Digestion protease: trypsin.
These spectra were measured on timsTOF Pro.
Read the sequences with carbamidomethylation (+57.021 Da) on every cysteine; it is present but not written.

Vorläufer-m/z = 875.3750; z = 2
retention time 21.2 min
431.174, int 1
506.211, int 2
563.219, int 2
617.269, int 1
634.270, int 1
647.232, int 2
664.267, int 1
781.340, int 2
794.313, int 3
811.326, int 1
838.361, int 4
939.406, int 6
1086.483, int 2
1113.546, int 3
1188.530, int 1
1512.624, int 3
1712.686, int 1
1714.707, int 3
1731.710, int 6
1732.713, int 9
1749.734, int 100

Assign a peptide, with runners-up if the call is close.
YGNNNTFTGFQDSER - 0.99

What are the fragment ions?
mz,ion
431.17,b(4)-H2O
506.21,y(4)
563.22,b(5)
634.27,y(5)
647.23,b(6)-NH3
664.27,b(6)
781.34,y(6)
794.31,b(7)-NH3
811.33,b(7)
838.36,y(7)
939.41,y(8)
1086.48,y(9)
1512.62,y(13)-NH3
1749.73,prec

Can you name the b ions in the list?
b5, b6 and b7.